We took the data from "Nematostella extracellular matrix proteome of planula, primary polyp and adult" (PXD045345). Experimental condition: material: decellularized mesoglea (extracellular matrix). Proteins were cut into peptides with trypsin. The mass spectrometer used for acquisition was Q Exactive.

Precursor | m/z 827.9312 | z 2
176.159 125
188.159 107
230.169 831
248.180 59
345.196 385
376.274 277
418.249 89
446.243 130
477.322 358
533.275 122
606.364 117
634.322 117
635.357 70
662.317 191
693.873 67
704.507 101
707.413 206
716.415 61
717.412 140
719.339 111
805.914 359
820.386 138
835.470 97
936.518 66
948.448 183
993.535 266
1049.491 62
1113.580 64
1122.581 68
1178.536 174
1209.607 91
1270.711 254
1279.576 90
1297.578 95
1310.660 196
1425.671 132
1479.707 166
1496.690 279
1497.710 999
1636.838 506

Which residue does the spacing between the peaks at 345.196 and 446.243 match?
The gap equals 101.047 and corresponds to threonine (T), which has a residue mass of 101.048.

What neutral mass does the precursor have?
The value is 1653.848 Da, the product of (m/z − 1.00728) and 2.

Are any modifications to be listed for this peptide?
Yes. On the peptide: a TMT 6/10/11-plex tag on the N-terminus and a TMT 6/10/11-plex tag on K11.

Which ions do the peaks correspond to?
230.17 = cleaved tag, 345.20 = b(1), 477.32 = y(2), 376.27 = y(1), 993.54 = y(7), 707.41 = y(4), 1310.66 = y(10), 662.32 = b(4), 948.45 = b(7), 1178.54 = b(9), 820.39 = b(6), 446.24 = b(2), 533.28 = b(3), 606.36 = y(3), 634.32 = a(4), 719.34 = b(5), 835.47 = y(5), 1209.61 = y(9), 1279.58 = b(10), 418.25 = a(2), 1122.58 = y(8), 936.52 = y(6), 1049.49 = b(8)

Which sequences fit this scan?
1. (+229.16)-DTSEGTQTETK(+229.16), probability 0.99

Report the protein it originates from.
Enoyl reductase (ER) domain-containing protein (NEMVEDRAFT_v1g86996, A7RMP3), residues 8 to 18.